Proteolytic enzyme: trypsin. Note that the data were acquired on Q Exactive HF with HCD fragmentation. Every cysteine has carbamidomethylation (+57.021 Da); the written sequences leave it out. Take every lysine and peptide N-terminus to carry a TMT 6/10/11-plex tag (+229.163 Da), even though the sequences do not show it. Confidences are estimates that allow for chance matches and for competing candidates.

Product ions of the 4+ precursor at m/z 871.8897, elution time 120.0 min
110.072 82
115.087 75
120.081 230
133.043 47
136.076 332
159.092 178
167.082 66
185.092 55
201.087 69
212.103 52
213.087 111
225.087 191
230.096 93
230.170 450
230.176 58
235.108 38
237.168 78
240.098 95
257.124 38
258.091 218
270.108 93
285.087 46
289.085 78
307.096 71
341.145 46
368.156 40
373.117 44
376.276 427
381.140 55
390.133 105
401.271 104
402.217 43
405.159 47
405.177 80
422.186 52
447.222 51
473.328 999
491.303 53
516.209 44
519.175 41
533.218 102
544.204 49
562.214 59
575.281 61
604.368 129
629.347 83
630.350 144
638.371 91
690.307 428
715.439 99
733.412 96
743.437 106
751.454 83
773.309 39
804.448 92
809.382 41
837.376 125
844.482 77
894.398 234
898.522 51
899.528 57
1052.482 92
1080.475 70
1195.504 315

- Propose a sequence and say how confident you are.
    GCQDFGWDPCFQPDGYEQTYAEMPK (99%)

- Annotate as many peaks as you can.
  376.276 -> y1 +K, 473.328 -> y2 +P, 237.168 -> y2++, 604.368 -> y3 +M, 733.412 -> y4 +E, 804.448 -> y5 +A, 447.222 -> b2 +GC, 575.281 -> b3 +Q, 690.307 -> b4 +D, 837.376 -> b5 +F, 894.398 -> b6 +G, 1080.475 -> b7 +W, 1195.504 -> b8 +D, 809.382 -> a5, 1052.482 -> a7, 185.092 -> internal-DP-CO, 201.087 -> internal-AE, 213.087 -> internal-DP, 230.096 -> internal-PC-CO, 235.108 -> internal-YA, 258.091 -> internal-PC, 270.108 -> internal-PDG, 341.145 -> internal-QPD, 373.117 -> internal-DPC, 405.159 -> internal-PCF, 533.218 -> internal-PCFQ, 562.214 -> internal-PDGYE, 120.081 -> immonium F, 133.043 -> immonium C(cam), 136.076 -> immonium Y, 159.092 -> immonium W, 230.170 -> intact tag

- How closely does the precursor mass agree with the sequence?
  The calculated value is m/z 871.8886, and the resulting error is +1.3 ppm.

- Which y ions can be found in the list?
  y1, y2, y3, y4 and y5.

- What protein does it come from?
  Inosine triphosphate pyrophosphatase (ITPA, Q9BY32), residues 145 to 169.